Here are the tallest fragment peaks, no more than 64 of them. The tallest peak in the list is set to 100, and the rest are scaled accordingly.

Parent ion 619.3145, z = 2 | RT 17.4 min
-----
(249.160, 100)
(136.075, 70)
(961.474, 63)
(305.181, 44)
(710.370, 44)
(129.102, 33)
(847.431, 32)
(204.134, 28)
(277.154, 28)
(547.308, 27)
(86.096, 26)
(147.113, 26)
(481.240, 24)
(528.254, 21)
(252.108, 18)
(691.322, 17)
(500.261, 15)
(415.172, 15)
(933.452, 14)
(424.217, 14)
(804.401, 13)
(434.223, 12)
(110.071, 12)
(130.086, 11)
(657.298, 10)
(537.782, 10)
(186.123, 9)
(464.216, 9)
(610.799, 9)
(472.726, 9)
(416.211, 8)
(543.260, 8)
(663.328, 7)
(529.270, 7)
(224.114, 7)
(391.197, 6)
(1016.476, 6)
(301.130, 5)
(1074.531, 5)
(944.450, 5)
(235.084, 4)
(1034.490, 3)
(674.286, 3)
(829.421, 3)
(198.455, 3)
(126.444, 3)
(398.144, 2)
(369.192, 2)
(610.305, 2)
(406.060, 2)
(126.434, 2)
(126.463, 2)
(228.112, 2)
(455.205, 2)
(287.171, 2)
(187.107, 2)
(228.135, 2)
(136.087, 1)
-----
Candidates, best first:
  YINHYLETGK - very strong
Molecular formula: C57H84N14O17 | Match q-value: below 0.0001 | Protein match: Importin N-terminal domain-containing protein (SMACR_04482, A0A8S9A044) | Location: 402-411 | Measured neutral mass: 1236.614 Da | Stretches of unproven order: none
Annotated peaks:
y1	147.113
y2	204.134
y3	305.181
y4	434.223
y5	547.308
y6	710.370
y7	847.431
y7 2+	424.217
y8	961.474
y8 2+	481.240
y9 2+	537.782
b2	277.154
b3	391.197
b4	528.254
b5	691.322
b6	804.401
b7	933.452
b8	1034.490
y1-H2O	129.102
y1-NH3	130.086
y2-H2O	186.123
y2-NH3	187.107
y3-H2O	287.171
y4-H2O	416.211
y7-H2O	829.421
y8-NH3	944.450
y8-NH3 2+	472.726
y9-NH3 2+	529.270
b5-NH3	674.286
b8-H2O	1016.476
a2	249.160
a4	500.261
a5	663.328
prec-H2O 2+	610.305
prec-NH3 2+	610.799
NH-CO internal	224.114
IN internal	228.135
NH internal	252.108
HY internal	301.130
NHY internal	415.172
imm(L/I)	86.096
imm(H)	110.071
imm(Y)	136.075

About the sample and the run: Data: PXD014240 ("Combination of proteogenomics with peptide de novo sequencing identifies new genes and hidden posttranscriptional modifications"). The sample comes from Sordaria macrospora. The sample: strain: R19027 (wild type); genotype: wild type; genome: PRJNA391581; material: mycelium; time: 7 days; medium: BMM liquid medium; method: trypsin digestion, pH 8. Proteolytic enzyme: trypsin.